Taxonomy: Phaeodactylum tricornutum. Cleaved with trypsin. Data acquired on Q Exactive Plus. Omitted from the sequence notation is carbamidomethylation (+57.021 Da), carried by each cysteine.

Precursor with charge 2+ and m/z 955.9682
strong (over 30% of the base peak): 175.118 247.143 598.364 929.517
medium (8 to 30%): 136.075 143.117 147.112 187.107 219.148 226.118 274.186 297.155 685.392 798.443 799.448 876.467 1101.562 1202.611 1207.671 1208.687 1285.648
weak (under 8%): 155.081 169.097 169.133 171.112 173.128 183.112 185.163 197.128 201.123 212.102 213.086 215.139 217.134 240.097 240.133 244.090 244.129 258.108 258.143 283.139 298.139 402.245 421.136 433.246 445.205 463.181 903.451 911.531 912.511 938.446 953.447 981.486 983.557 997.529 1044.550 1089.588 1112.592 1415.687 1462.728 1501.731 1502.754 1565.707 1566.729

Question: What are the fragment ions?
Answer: 929.517 = y_8+ | 247.143 = b_2+ | 598.364 = y_5+ | 175.118 = y_1+ | 219.148 = a_2+ | 685.392 = y_6+ | 1101.562 = y_10+ | 1202.611 = y_11+ | 274.186 = y_2+ | 1285.648 = y_12-CH4SO+ | 187.107 = int VS | 197.128 = int PV | 1044.550 = y_9+ | 421.136 = int M(ox)TGD | 169.133 = int PV-CO | 169.097 = int VS-H2O | 1565.707 = y_14+ | 1501.731 = y_14-CH4SO+ | 402.245 = y_3+ | 433.246 = b_4+ | 463.181 = int VSEM(ox) | 213.086 = int DP

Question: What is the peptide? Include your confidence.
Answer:
- VFVSEM(ox)TGDPFSPVQVR, very strong
Probable second peptide in the scan: GSVLGAEQEEVGGNQNSPQALPNALEVR [z=3] - 244.129 = b_3+ | 798.443 = y_7+ | 911.531 = y_8+ | 1207.671 = y_11+